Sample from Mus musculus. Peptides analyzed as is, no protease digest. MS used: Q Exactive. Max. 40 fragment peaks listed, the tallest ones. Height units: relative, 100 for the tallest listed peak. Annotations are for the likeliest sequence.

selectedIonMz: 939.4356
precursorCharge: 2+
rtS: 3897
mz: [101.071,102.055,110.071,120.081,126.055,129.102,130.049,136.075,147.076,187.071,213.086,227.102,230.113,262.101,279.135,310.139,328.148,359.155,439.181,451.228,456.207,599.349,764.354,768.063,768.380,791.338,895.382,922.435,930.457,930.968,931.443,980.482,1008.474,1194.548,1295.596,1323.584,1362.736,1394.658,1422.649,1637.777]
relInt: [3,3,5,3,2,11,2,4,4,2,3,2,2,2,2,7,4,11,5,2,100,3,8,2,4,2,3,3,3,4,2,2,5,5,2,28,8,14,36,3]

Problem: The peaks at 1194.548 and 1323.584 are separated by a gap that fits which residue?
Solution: Here the gap is 129.036, a match for glutamate (E) with its residue mass of 129.043.

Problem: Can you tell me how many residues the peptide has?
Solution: 16 residues.

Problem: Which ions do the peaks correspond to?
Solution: y1 +Q = 147.076, y2 +D = 262.101, y3 +P = 359.155, y4 +P = 456.207, b6 = 764.354, b8 +MI = 1008.474, b10 +GE = 1194.548, b11 +E = 1323.584, b12 +V = 1422.649, y1-NH3 = 130.049, y4-NH3 = 439.181, a8 = 980.482, a11 = 1295.596, a12 = 1394.658, GE internal = 187.071, PD internal = 213.086, PPD internal = 310.139, Q immonium = 101.071, E immonium = 102.055, Y immonium = 136.075

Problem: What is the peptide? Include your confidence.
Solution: LRSYEDMIGEEVPPDQ - very strong

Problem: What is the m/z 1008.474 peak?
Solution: m/z 1008.474 = b8; the first 8 residues (LRSYEDMI), charge 1+.

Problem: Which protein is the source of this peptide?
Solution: Catenin delta-1 (Ctnnd1, P30999), residues 318 to 333 (other genes whose proteins hold it: 2).